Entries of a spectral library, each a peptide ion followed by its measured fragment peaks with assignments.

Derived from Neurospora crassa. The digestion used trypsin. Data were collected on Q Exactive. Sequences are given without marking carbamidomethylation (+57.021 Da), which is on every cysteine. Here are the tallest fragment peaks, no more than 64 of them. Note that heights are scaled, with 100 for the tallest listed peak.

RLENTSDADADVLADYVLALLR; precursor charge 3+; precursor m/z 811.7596
101.071:16
110.072:22
116.071:10
120.081:34
129.103:19
130.065:9
136.076:51 <Imm-Y>
147.113:13
157.134:5 <LA-CO internal>
158.093:4 <y(1)-NH3>
159.077:14 <DA-CO internal>
159.092:20
169.097:5
173.129:5
175.120:47 <y(1)>
183.113:4
184.074:39
185.128:14 <LA internal>
185.165:11 <VL-CO internal>
187.072:24 <DA internal>
187.108:5
197.129:10
199.181:13 <LL-CO internal>
201.124:11
207.114:5
213.160:10 <VL internal>
215.140:5
217.135:9
227.103:5
227.176:4 <LL internal>
235.109:5
249.160:9
250.119:10
271.178:9 <y(2)-NH3>
288.203:18 <y(2)>
300.156:13 <LAD internal>
302.100:24 <DAD internal>
399.232:11 <b(3)>
401.288:24 <y(3)>
444.214:5 <b(8)++>
472.326:34 <y(4)>
492.719:9 <b(9)-H2O++>
501.729:14 <b(9)++>
513.279:13 <b(4)>
585.411:49 <y(5)>
594.757:17 <b(11)++>
614.326:18 <b(5)>
615.320:4
684.478:37 <y(6)>
701.356:17 <b(6)>
743.475:5
765.389:10
814.512:4
816.387:54 <b(7)>
847.541:49 <y(7)>
887.422:22 <b(8)>
888.413:5
962.571:54 <y(8)>
1002.450:37 <b(9)>
1033.607:82 <y(9)>
1146.687:35 <y(10)>
1188.515:100 <b(11)>
1190.505:15
1287.578:19 <b(12)>
Estimated confidence: 99%

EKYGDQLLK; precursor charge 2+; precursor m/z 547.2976
101.072:4 <Imm-Q>
102.056:7 <a(1)>
104.054:6
110.072:18
112.087:6
115.087:3
116.071:4
120.081:34
129.066:20
129.103:100 <y(1)-H2O>
130.087:21 <y(1)-NH3>
136.076:12 <Imm-Y>
147.077:5
147.113:28 <y(1)>
158.093:11
159.093:5
173.129:5
175.119:25
197.130:4
200.140:5
201.088:4
203.086:5
212.104:5
217.137:9
222.124:13
223.072:4
240.099:23
240.135:27 <b(2)-H2O>
242.150:4
244.093:4
245.133:9
247.111:24
258.146:4 <b(2)>
260.197:9 <y(2)>
261.091:4
262.139:17
301.115:11 <GDQ internal>
311.135:28
316.168:6
336.120:4 <YGD internal>
344.198:4
349.151:4
366.179:4
373.172:14
373.283:5 <y(3)>
385.188:4
391.183:7
403.201:5 <b(3)-H2O>
414.199:7 <GDQL internal>
421.211:5 <b(3)>
464.179:7 <YGDQ internal>
501.340:4 <y(4)>
502.280:7
522.224:19
527.285:4
530.273:4
532.241:4
549.269:5
577.264:7
635.309:12
673.390:16 <y(6)>
766.350:5
836.453:23 <y(7)>
837.441:4
Estimated confidence: 99%

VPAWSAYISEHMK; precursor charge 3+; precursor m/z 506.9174
102.056:5 <Imm-E>
110.072:35 <Imm-H>
115.087:6
119.050:5
120.081:16
129.103:19 <y(1)-H2O>
130.066:9
130.087:9 <y(1)-NH3>
132.081:7
133.044:6
136.076:100 <Imm-Y>
141.103:23
147.113:15 <y(1)>
157.134:29
159.092:33 <Imm-W>
169.098:25
169.134:12 <a(2)>
175.120:22
183.149:13
185.129:9
186.124:6
187.087:10
193.109:6
197.129:10 <b(2)>
199.181:10
201.124:7
215.140:6
217.137:6
230.130:7
231.098:6
249.161:5
258.124:8
263.139:20
267.109:8
269.106:17
278.154:14 <y(2)>
309.157:13
327.146:7
336.130:13 <SEH-H2O internal>
354.141:28 <SEH internal>
355.180:11 <PAW internal>
415.213:28 <y(3)>
424.197:8
439.230:6
442.211:8 <PAWS internal>
457.185:6
467.228:7 <ISEH internal>
485.181:7 <SEHM internal>
495.236:10
513.246:14 <PAWSA internal>
520.292:8
544.251:8 <y(4)>
585.315:8
610.345:9
631.287:58 <y(5)>
633.375:15
648.322:8
676.319:19
723.423:6
744.373:21 <y(6)>
794.465:12
865.504:12
907.440:10 <y(7)>
1065.496:6 <y(9)>
Estimated confidence: 99%

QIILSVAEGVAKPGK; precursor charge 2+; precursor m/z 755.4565
104.054:7
110.072:6
129.066:10
129.103:40 <y(1)-H2O>
130.087:7 <y(1)-NH3>
136.076:7
147.113:11 <y(1)>
157.134:15
171.077:30
173.093:6
173.129:30
175.120:10
182.081:8
183.114:6
185.129:7
185.166:7
189.087:6
196.145:17
197.129:17
199.181:8
200.140:16
201.124:29
204.135:9 <y(2)>
214.155:52 <a(2)>
224.140:16 <b(2)-H2O>
227.176:7
242.114:100
242.151:36 <b(2)>
254.150:10
258.109:8 <AEG internal>
260.125:47
272.161:11
295.166:7
296.198:10
301.187:34 <y(3)>
310.177:12
328.187:7
329.146:20
329.184:8
335.172:6
337.224:13 <b(3)-H2O>
338.208:13 <b(3)-NH3>
345.215:13
353.183:17
355.235:18 <b(3)>
357.178:12 <VAEG internal>
371.194:6
373.211:10
406.209:7
424.220:42
426.192:7
429.286:11 <y(4)>
442.228:20
460.241:10
500.324:6 <y(5)>
520.314:7
525.265:7
656.415:9 <y(7)>
785.456:7 <y(8)>
856.495:16 <y(9)>
985.582:13
1042.591:13 <y(11)>
1155.676:10 <y(12)>
1268.758:7 <y(13)>
Estimated confidence: 99%